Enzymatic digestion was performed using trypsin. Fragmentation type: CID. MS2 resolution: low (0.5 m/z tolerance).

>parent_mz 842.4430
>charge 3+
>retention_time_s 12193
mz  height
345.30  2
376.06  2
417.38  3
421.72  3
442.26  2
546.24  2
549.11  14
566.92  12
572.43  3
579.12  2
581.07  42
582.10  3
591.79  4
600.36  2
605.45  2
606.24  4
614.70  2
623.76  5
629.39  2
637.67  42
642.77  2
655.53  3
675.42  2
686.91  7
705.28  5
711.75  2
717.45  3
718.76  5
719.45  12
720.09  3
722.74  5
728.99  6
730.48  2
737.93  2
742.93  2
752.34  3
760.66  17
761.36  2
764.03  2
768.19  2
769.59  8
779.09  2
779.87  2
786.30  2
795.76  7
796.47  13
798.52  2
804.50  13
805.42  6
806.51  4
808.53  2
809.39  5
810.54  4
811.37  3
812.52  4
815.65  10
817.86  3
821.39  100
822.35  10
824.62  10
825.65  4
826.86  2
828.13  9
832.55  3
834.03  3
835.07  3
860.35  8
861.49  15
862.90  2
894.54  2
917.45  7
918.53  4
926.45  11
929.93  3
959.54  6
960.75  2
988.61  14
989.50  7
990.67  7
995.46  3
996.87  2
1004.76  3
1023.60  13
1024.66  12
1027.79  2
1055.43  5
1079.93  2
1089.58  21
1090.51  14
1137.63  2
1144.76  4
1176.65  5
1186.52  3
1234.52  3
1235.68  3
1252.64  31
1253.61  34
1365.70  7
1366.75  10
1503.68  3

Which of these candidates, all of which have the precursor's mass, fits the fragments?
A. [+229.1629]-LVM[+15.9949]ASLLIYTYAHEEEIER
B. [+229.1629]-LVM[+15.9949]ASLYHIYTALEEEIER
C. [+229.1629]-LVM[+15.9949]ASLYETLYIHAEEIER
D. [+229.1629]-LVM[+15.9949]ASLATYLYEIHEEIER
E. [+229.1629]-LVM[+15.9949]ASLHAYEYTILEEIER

Choice B ([+229.1629]-LVM[+15.9949]ASLYHIYTALEEEIER). Matched b and y ion counts: 11 for A, 21 for B, 14 for C, 9 for D and 10 for E.

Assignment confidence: almost certain, 99%
Fragment ions:
y3	417.38
y4	546.24
b8(2+)	581.07
b9(2+)	637.67
y5	675.42
b11-H2O(2+)	760.66
b11(2+)	769.59
y6	804.50
y6+i	805.42
y13-H2O(2+)	824.62
b13(2+)	861.49
y7	917.45
y7+i	918.53
b14(2+)	926.45
y8	988.61
y8+i	989.50
b15(2+)	990.67
b7	1023.60
y9	1089.58
y9+i	1090.51
y10	1252.64
y11	1365.70